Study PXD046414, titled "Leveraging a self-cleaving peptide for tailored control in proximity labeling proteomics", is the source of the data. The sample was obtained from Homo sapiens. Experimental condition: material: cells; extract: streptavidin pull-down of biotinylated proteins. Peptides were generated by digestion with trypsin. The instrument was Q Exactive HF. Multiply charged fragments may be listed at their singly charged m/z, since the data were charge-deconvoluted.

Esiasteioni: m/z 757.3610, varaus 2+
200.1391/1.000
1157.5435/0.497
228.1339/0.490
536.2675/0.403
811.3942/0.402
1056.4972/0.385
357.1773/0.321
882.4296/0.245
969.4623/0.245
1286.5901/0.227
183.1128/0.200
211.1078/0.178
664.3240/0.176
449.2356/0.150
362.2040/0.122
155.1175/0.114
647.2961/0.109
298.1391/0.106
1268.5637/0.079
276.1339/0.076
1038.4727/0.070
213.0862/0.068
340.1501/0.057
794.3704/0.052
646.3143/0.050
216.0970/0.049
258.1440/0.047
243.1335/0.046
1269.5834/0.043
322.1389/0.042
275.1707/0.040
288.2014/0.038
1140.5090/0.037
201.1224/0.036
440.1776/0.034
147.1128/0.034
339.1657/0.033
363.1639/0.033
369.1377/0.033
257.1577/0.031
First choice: NLETSSAFQSSSQK
Probability: 0.99
Competing matches: none close
Chemical formula: C62H100N18O26
Precursor error: +1.2 ppm
Share of listed intensity explained: 87%
Backbone bonds with an ion: 12 of 13
Protein match: Zinc finger protein 281 (ZNF281, Q9Y2X9)
Protein positions: 774-787
Precursor neutral mass: 1512.707 Da
Order not fixed by the main ion series: N1-L2
Annotation: y1 (147.1128) | a2 (200.1391) | b2-NH3 (211.1078) | internal QS (216.0970) | b2 (228.1339) | internal LE (243.1335) | y2-NH3 (258.1440) | y2 (275.1707) | internal FQ (276.1339) | b3-H2O (339.1657) | b3-NH3 (340.1501) | b3 (357.1773) | y3 (362.2040) | internal FQS (363.1639) | y4 (449.2356) | y5 (536.2675) | y6-H2O (646.3143) | y6-NH3 (647.2961) | y6 (664.3240) | y7-NH3 (794.3704) | y7 (811.3942) | y8 (882.4296) | y9 (969.4623) | y10 (1056.4972) | y11-NH3 (1140.5090) | y11 (1157.5435) | y12-H2O (1268.5637) | y12 (1286.5901)